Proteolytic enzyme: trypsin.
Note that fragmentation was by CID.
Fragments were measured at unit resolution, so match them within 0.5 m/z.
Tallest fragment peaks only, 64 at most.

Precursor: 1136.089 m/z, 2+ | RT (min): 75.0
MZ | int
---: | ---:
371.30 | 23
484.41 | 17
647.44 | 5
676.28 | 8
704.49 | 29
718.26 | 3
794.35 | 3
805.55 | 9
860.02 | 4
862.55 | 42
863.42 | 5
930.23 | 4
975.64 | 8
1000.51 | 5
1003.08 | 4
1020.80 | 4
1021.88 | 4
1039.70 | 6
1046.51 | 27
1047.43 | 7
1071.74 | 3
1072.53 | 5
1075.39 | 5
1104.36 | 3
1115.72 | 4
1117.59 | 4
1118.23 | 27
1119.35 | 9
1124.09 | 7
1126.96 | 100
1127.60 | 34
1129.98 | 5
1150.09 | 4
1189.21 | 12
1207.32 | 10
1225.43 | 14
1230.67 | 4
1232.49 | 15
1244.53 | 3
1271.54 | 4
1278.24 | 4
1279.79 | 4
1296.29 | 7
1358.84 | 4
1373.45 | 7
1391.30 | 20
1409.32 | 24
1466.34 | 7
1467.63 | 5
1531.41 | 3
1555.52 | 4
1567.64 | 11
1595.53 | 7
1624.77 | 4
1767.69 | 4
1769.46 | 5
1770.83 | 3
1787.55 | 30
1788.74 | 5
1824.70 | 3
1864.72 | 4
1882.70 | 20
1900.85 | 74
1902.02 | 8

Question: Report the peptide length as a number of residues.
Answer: Residue count: 21.

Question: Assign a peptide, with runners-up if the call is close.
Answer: FLTSAESTTTWAIGTGYLPVR (99%)

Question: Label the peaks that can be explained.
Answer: 1126.96: parent-H2O++, 1900.85: b18, 862.55: y8, 1787.55: b17, 704.49: y6, 1046.51: y10, 1409.32: b13, 371.30: y3, 1882.70: b18-H2O, 484.41: y4, 1232.49: y11, 1225.43: b11, 1567.64: b15, 1207.32: b11-H2O, 805.55: y7, 975.64: y9, 1902.02: b18 isotope, 1047.43: y10 isotope, 1788.74: b17 isotope, 647.44: y5, 863.42: y8 isotope, 1624.77: b16, 718.26: b7-H2O

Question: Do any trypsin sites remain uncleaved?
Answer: No missed sites.

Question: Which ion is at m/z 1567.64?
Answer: The peak at m/z 1567.64 comes from b15, that is, the first 15 residues (FLTSAESTTTWAIGT), charge 1+.